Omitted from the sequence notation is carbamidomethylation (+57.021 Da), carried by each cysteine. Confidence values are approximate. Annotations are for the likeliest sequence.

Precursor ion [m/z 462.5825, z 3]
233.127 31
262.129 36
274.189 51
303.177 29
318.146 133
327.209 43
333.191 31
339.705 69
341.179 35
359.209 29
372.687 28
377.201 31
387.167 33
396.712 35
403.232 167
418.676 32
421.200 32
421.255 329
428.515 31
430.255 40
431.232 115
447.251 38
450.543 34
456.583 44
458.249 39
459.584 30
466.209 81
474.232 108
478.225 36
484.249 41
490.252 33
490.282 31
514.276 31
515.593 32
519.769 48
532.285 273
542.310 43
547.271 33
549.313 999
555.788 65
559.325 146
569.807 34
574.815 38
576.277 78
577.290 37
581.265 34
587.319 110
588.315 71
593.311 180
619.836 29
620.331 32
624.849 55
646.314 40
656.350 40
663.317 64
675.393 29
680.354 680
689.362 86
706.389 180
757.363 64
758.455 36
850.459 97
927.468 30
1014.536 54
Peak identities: 274.19 y2; 421.26 y3; 549.31 y4; 680.35 y5; 850.46 y7; 555.79 y9++; 619.84 y10++; 593.31 b5; 706.39 b6; 532.29 y4-NH3; 663.32 y5-NH3; 547.27 y9-NH3++; 576.28 b5-NH3; 689.36 b6-NH3; 456.58 precursor-H2O+++; 318.15 internal PYG
Suggested sequence: FKPYGIMQFVR (prob. 0.99)
Modified residues: none; Chemical formula: C67H100N16O14S; Precursor error: -5.0 ppm; Share of listed intensity explained: 59%; Bond coverage: 8 of 10; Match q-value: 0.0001; Measured neutral mass: 1384.726 Da; Order not fixed by the main ion series: P3-Y4, V10-R11

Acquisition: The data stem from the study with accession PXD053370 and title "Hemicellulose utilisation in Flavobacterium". The sample was taken from Flavobacterium sp. F52. Sample details: material: whole cells; medium: minimal A medium with glucose. Enzyme: trypsin. Measurements were performed with Orbitrap Fusion as the instrument.